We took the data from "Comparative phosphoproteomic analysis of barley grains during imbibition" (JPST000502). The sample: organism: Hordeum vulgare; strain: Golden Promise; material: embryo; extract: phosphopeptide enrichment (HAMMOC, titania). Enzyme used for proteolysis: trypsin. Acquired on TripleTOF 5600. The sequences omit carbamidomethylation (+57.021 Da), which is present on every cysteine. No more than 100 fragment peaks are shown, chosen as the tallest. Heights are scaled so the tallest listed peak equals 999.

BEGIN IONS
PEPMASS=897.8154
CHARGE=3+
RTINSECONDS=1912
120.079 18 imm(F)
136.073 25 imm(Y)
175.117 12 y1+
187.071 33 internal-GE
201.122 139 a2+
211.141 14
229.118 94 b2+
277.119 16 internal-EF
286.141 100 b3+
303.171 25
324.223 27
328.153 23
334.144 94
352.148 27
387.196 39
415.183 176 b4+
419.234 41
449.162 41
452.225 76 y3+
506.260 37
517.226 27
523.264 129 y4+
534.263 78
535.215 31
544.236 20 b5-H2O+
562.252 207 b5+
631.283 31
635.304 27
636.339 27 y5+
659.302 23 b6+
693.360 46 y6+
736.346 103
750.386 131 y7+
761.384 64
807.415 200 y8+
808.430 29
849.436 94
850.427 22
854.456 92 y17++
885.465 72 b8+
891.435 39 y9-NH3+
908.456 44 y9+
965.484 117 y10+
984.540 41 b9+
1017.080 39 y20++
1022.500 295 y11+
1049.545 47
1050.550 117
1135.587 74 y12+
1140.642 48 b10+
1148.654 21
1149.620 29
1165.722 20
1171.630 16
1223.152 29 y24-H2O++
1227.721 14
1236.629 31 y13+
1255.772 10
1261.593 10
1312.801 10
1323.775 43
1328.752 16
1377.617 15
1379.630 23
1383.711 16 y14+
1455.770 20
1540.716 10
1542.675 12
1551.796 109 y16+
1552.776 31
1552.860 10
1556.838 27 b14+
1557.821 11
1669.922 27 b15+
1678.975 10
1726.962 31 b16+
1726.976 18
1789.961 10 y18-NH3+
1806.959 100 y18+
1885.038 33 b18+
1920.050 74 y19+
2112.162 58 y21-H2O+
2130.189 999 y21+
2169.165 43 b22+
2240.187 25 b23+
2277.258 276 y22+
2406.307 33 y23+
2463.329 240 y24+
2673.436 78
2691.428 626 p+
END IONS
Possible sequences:
* DIGEFPLIVRPAFTLGGTGGGIAYNR (firm, 99%)
Mods: none
Calculated monoisotopic mass: 2690.4180 Da
Neutral mass: 2690.424 Da